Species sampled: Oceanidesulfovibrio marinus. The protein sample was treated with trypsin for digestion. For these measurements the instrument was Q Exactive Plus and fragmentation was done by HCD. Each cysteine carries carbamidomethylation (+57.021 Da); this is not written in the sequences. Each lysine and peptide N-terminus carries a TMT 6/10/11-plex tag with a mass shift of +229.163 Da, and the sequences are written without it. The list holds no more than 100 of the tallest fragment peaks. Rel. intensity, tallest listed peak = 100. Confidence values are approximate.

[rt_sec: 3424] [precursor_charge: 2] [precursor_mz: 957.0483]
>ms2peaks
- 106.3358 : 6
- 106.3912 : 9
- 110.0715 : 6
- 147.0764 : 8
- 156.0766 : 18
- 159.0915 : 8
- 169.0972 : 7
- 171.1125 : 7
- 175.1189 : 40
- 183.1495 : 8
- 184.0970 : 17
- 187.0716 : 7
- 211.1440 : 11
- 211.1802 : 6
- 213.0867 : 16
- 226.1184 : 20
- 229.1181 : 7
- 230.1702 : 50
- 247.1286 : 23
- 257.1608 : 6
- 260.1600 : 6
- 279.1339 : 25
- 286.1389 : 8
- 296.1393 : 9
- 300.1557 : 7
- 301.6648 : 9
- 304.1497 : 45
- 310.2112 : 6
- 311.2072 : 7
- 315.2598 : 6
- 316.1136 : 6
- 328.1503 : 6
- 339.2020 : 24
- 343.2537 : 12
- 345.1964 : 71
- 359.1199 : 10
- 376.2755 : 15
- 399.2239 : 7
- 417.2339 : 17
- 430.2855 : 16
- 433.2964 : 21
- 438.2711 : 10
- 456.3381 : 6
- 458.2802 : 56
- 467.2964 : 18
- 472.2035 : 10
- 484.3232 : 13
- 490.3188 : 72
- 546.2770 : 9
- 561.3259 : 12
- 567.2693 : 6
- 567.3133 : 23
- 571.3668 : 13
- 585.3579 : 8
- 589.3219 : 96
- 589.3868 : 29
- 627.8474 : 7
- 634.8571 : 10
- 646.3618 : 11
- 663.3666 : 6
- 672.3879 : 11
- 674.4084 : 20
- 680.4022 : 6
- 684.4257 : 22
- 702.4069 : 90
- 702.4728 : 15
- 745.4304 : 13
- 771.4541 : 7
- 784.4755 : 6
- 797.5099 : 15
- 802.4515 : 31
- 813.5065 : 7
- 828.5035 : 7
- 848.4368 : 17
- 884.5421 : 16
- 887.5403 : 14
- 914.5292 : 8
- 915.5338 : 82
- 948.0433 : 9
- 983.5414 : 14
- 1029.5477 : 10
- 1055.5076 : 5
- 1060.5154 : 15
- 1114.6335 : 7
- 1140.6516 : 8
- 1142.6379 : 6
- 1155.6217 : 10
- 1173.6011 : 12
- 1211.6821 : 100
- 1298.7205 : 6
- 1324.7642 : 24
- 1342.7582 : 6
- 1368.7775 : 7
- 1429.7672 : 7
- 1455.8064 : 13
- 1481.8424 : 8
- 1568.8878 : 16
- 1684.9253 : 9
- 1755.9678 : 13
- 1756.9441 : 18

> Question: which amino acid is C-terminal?
The residue is arginine (R).

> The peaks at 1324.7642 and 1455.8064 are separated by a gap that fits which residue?
The residue matching the gap of 131.0422 is methionine (M), residue mass 131.0405.

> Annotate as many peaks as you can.
175.1189 [y1], 484.3232 [y4], 672.3879 [y6], 771.4541 [y7], 884.5421 [y8], 1114.6335 [y10], 1211.6821 [y11], 1324.7642 [y12], 1455.8064 [y13], 1568.8878 [y14], 345.1964 [b1], 458.2802 [b2], 589.3219 [b3], 702.4069 [b4], 1029.5477 [b7], 1142.6379 [b8], 1298.7205 [b10], 1429.7672 [b11], 257.1608 [y2-NH3], 467.2964 [y4-NH3], 430.2855 [a2], 561.3259 [a3], 674.4084 [a4], 948.0433 [p-H2O(2+)], 310.2112 [int. PIV], 328.1503 [int. PTE], 399.2239 [int. EIVG], 230.1702 [cleaved tag]

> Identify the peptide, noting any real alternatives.
DLMLPTEIVGMPIVR
Assignment confidence: confident, 99%

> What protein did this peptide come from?
Pantothenate synthetase (panC, A0ABX6NH73), residues 163 to 177.

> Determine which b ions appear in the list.
b1, b2, b3, b4, b7, b8, b10 and b11.

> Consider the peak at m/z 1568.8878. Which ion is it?
m/z 1568.8878 is identified as y14, representing the last 14 residues (LMLPTEIVGMPIVR), charge 1+.

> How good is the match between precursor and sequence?
The theoretical value, m/z 957.0437, yields a relative error of +4.8 ppm.